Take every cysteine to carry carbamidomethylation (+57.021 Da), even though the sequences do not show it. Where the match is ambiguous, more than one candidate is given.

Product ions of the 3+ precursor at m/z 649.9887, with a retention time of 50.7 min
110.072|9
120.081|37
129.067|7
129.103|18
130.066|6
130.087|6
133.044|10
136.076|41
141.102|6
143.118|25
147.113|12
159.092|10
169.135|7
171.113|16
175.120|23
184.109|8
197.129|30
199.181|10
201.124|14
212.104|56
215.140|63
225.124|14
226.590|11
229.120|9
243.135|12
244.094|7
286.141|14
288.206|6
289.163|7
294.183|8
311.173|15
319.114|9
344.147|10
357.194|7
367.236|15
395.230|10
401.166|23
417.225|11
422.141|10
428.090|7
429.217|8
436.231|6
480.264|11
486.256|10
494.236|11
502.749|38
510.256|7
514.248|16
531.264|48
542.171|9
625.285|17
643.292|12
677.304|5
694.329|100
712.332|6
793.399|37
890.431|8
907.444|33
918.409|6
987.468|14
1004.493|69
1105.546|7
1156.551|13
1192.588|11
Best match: EIGLDDISTPNVYNQNR, 99%
Mods: none | Monoisotopic mass: 1946.9334 Da | Matched intensity: 70% | Backbone bonds with an ion: 12 of 16 | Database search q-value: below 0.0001
Explained peaks: 175.12 [y1], 289.16 [y2], 417.23 [y3], 531.26 [y4], 694.33 [y5], 793.40 [y6], 907.44 [y7], 1004.49 [y8], 502.75 [y8 2+], 1105.55 [y9], 1192.59 [y10], 243.14 [b2], 643.29 [b6], 677.30 [y5-NH3], 987.47 [y8-NH3], 494.24 [y8-NH3 2+], 225.12 [b2-H2O], 395.23 [b4-H2O], 510.26 [b5-H2O], 625.29 [b6-H2O], 215.14 [a2], 143.12 [int. IG-CO], 171.11 [int. IG], 184.11 [int. PN-CO], 201.12 [int. IS], 212.10 [int. PN], 229.12 [int. LD], 286.14 [int. GLD], 311.17 [int. PNV], 344.15 [int. LDD], 401.17 [int. GLDD], 136.08 [Imm-Y]

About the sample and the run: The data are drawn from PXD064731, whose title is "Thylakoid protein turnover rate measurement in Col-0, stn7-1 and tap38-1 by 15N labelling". Taxon: Arabidopsis thaliana. The study asks how state transitions affect thylakoid protein turnover in Arabidopsis. In vivo 15N labelling was used to measure turnover rates in wild type Col-0 and in stn7-1 and tap38-1 knockout mutants, which are locked in State I and State II respectively. Only two wild-type runs, at labelling time points T0 and T1, are present here. Sample details: strain: Col-0; genotype: wild type; treatment: 15N metabolic labelling. Protease: trypsin. Spectra were recorded on Orbitrap Exploris 240 using HCD fragmentation.